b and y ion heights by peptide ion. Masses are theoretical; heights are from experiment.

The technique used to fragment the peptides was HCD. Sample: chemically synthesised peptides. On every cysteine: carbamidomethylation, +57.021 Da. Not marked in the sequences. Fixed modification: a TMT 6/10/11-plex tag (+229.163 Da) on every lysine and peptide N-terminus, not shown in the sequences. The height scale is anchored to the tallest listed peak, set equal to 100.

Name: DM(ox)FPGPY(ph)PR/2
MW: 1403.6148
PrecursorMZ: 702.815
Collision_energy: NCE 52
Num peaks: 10
175.119 42 y1
272.172 30 y2
345.197 100 b1
492.233 10 b2
515.201 3 y3
612.254 13 y4
639.301 5 b3
669.276 14 y5
766.328 15 y6
793.375 3 b5

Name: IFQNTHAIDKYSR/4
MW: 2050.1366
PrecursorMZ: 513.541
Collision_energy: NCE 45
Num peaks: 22
175.119 58 y1
262.151 8 y2
343.254 100 b1
391.740 37 y4^2+
406.898 3 y8^3+
425.214 7 y3
449.253 11 y5^2+
485.769 12 b6^2+
490.323 74 b2
505.795 23 y6^2+
541.314 43 y7^2+
609.843 11 y8^2+
618.381 53 b3
626.349 11 b12^3+
660.367 2 y9^2+
717.389 2 y10^2+
732.424 39 b4
782.472 6 y4
833.472 12 b5
897.499 6 y5
1010.583 4 y6
1081.620 7 y7

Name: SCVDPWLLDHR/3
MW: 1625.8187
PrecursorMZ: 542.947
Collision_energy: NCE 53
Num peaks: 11
156.593 2 y2^2+
175.119 68 y1
312.178 100 y2
317.202 41 b1
427.205 3 y3
477.233 79 b2
540.289 5 y4
576.301 11 b3
653.373 4 y5
691.328 42 b4
788.381 3 b5